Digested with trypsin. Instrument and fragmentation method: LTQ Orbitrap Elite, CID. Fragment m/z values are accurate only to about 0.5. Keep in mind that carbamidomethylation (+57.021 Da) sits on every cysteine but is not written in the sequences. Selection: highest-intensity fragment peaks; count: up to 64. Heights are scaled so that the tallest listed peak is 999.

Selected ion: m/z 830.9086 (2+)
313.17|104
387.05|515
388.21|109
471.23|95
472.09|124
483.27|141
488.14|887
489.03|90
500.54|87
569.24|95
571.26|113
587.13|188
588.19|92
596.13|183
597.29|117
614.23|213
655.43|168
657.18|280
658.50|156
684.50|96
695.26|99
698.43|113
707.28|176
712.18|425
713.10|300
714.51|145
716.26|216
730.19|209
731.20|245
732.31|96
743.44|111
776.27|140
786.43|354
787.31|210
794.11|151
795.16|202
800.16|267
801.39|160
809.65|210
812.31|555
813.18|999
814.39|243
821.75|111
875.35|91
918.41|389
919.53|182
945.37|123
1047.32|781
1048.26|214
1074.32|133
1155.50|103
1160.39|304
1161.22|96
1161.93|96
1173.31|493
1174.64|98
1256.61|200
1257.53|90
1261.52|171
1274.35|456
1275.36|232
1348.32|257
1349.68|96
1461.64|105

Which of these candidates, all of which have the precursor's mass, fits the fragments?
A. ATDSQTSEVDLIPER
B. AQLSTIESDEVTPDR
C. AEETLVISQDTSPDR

Choose B, AQLSTIESDEVTPDR. Matched b and y ions stand at 2 for A, 19 for B and 4 for C.

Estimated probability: 99%
Assignments: 387.05 y3 | 488.14 y4 | 587.13 y5 | 716.26 y6 | 918.41 y8 | 1047.32 y9 | 1160.39 y10 | 1261.52 y11 | 1461.64 y13 | 731.20 y13++ | 313.17 b3 | 614.23 b6 | 945.37 b9 | 1074.32 b10 | 1173.31 b11 | 1274.35 b12 | 786.43 y14-H2O++ | 596.13 b6-H2O | 812.31 b8-H2O | 1155.50 b11-H2O | 821.75 parent-H2O++ | 388.21 y3 isotope | 489.03 y4 isotope | 588.19 y5 isotope | 919.53 y8 isotope | 1048.26 y9 isotope | 1161.22 y10 isotope | 1275.36 b12 isotope